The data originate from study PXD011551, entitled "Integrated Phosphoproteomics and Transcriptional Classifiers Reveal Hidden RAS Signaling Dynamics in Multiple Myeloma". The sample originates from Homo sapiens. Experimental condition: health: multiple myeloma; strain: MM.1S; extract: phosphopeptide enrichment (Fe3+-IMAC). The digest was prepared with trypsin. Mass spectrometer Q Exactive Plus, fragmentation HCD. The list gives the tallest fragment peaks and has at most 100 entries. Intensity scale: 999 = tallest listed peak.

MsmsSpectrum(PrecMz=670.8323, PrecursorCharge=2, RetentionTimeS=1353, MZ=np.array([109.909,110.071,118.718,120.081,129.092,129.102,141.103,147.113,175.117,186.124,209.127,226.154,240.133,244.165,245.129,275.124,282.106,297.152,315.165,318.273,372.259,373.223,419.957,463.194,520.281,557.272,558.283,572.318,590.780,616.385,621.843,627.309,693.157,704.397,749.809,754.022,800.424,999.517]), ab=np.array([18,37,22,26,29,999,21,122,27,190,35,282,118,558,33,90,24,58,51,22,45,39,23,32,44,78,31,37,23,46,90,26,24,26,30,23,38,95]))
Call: GKEKDS[Phospho]PFKPK (near certain)
PTMs: phosphorylation on S6
Theoretical neutral mass: 1339.6537 Da
Backbone bonds with an ion: 7 of 10
Species: Homo sapiens
Measured neutral mass: 1339.650 Da
Order taken from the database: G1-K2, K4-D5, P7-F8
Peak labels:
- 147.113: y1
- 244.165: y2
- 372.259: y3
- 616.385: y5
- 186.124: b2
- 315.165: b3
- 558.283: b5
- 129.102: y1-H2O
- 226.154: y2-H2O
- 800.424: y7-H3PO4
- 297.152: b3-H2O
- 627.309: b6-H3PO4
- 999.517: b9-H3PO4
- 621.843: parent-H3PO4 2+
- 373.223: internal PFK
- 120.081: imm(F)